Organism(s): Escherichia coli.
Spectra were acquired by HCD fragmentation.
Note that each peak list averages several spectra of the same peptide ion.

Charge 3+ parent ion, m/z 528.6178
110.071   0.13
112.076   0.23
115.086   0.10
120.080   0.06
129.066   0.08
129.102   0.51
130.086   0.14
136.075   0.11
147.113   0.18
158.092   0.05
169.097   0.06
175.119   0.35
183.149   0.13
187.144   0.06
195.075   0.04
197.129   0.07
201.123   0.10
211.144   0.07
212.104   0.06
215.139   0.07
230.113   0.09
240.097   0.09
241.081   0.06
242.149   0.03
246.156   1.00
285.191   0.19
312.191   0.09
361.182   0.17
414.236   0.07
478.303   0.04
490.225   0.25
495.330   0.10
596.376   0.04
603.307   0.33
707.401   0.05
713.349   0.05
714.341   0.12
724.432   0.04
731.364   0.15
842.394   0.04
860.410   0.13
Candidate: KK[Formyl]PLTQEQLEDAR 85%; K[Formyl]KPLTQEQLEDAR 5%
Formula: C67H114N20O24; Calculated mass: 1582.8315 Da; Explained intensity: 65%
Fragment assignments, taking the likeliest candidate:
110.071   0.13 = ?
112.076   0.23 = ?
115.086   0.10 = ?
120.080   0.06 = ?
129.066   0.08 = ?
129.102   0.51 = ?
130.086   0.14 = ?
136.075   0.11 = ?
147.113   0.18 = ?
158.092   0.05 = y1-NH3
169.097   0.06 = ?
175.119   0.35 = y1
183.149   0.13 = internal-PL-CO
187.144   0.06 = internal-LT-CO
195.075   0.04 = ?
197.129   0.07 = internal-LT-H2O
201.123   0.10 = ?
211.144   0.07 = internal-PL
212.104   0.06 = internal-TQ-H2O
215.139   0.07 = internal-LT
230.113   0.09 = internal-TQ
240.097   0.09 = ?
241.081   0.06 = ?
242.149   0.03 = internal-QL
246.156   1.00 = y2
285.191   0.19 = b2
312.191   0.09 = internal-PLT
361.182   0.17 = y3
414.236   0.07 = ?
478.303   0.04 = b4-NH3
490.225   0.25 = y4
495.330   0.10 = b4
596.376   0.04 = b5
603.307   0.33 = y5
707.401   0.05 = b6-NH3
713.349   0.05 = ?
714.341   0.12 = y6-NH3
724.432   0.04 = b6
731.364   0.15 = y6
842.394   0.04 = y7-H2O
860.410   0.13 = y7